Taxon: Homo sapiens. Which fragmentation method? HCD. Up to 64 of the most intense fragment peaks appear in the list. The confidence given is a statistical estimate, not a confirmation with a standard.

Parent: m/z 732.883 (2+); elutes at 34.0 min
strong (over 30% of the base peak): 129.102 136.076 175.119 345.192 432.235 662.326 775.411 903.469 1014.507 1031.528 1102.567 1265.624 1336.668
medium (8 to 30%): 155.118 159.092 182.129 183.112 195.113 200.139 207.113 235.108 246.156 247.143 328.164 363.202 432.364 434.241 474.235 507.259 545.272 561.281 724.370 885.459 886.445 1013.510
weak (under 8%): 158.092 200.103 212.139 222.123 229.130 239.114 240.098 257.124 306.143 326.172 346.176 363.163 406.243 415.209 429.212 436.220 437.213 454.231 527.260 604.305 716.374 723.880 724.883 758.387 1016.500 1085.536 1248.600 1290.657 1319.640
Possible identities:
* KAYAQQLTEWAR (prob. 99%)
Elemental formula: C66H101N19O19
Calculated monoisotopic mass: 1463.7521 Da
Matched intensity: 84%
Species: Homo sapiens
Marked peaks:
y9: 1102.57
y10: 1265.62
y8: 1031.53
y11: 1336.67
y6: 775.41
y7: 903.47
y5: 662.33
y3: 432.24
y1: 175.12
imm Y: 136.08
b3-H2O: 345.19
y8-NH3: 1014.51
b4: 434.24
int AY-CO: 207.11
y4: 561.28
y7-NH3: 886.45
int AY: 235.11
y2: 246.16
int AQQ: 328.16
y8-H2O: 1013.51
b2-NH3: 183.11
b2-H2O: 182.13
y7-H2O: 885.46
prec-NH3^2: 724.37
b2: 200.14
imm W: 159.09
b3: 363.20
y8-H2O^2: 507.26
b5-NH3: 545.27
y1-NH3: 158.09
y9-NH3: 1085.54
int QQ: 257.12
b3-NH3: 346.18
b9-NH3: 1016.50
y11-NH3: 1319.64
y3-NH3: 415.21
int AYA: 306.14
y10-NH3: 1248.60
int AQ: 200.10
a4: 406.24
y2-NH3: 229.13
y6-NH3: 758.39
b11: 1290.66
prec-H2O^2: 723.88